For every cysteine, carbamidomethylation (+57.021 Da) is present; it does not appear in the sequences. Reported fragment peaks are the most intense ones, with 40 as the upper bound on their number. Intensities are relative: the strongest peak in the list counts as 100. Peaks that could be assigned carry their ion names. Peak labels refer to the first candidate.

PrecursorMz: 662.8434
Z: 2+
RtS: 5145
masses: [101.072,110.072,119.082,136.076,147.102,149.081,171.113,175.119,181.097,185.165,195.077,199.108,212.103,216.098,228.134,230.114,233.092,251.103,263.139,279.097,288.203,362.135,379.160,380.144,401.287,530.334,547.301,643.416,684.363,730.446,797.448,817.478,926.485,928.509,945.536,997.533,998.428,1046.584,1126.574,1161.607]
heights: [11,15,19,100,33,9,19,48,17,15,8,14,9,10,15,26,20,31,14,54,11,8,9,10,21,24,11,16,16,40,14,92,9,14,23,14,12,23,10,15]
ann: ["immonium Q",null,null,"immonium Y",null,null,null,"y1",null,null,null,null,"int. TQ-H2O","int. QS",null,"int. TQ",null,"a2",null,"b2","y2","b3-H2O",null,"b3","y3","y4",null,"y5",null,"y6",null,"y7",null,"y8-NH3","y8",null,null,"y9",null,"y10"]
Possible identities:
1. YDTQSSIELLR: 0.99
Precursor error: +3.9 ppm
Matched intensity: 67%
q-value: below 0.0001
Stretches of unproven order: none

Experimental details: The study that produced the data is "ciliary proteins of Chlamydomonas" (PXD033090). Sampled organism(s): Chlamydomonas reinhardtii. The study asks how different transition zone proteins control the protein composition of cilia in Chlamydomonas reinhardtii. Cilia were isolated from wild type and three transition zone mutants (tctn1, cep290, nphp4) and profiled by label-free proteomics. Conditions of this sample: strain: 21gr (CC-1690, mt+); genotype: wild type; material: cilia. Peptides were generated by digestion with trypsin. Data were collected with HCD fragmentation on Q Exactive HF.